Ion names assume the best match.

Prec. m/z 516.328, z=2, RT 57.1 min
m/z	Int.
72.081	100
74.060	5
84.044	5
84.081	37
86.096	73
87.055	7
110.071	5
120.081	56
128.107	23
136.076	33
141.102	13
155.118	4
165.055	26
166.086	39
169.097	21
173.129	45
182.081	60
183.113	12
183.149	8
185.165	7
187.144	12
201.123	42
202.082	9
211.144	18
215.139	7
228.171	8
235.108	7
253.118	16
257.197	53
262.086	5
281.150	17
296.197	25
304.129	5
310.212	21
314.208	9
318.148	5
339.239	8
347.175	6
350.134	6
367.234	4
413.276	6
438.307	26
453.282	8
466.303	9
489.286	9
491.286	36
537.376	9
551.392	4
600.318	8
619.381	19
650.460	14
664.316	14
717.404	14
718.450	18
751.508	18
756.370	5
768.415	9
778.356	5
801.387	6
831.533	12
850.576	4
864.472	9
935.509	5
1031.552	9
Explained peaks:
* 72.081 = imm(V)
* 86.096 = imm(L/I)
* 182.081 = y1
* 173.129 = a2
* 201.123 = b2
* 84.081 = imm(K-NH3)
* 491.286 = y4
* 136.076 = imm(Y)
* 438.307 = internal IVKP
* 296.197 = b3-H2O
* 310.212 = internal PIV
* 619.381 = y5
* 718.450 = y6
* 211.144 = internal PI
* 751.508 = b7
* 281.150 = y2
* 183.113 = b2-H2O
* 831.533 = y7
* 187.144 = internal TI-CO
* 314.208 = b3
* 228.171 = internal VK
* 339.239 = internal KPI
* 183.149 = internal PI-CO
* 215.139 = internal TI
* 413.276 = b4
* 74.060 = imm(T)
* 850.576 = b8
Interpretation: VTIVKPIVY (prob. 99%)
Calculated mass: 1030.6427 Da | Matched intensity: 60% | Bond coverage: 6 of 8 | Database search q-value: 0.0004 | Order taken from the database: V1-T2, P6-I7
Further peaks fit a co-eluting peptide: PAFPRAQVF/2 at m/z 516.79, with y1 166.086, b2 169.097, y6 717.404, b7 768.415, y7 864.472, y8 935.509

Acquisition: The study's record names Homo sapiens and Human immunodeficiency virus 1. Recorded for this sample: strain: CD4.221-C*12:02; material: B lymphoblastoid cells; treatment: HIV-1 NL4-3 PolV472A infection; genotype: virus Pol V472A mutant; time: 3 days post infection; extract: HLA class I peptides (W6/32 immunoprecipitation); fraction: even fraction pool. The peptides under study were measured in the absence of a protease digestion step. Instrument for these spectra: Q Exactive HF.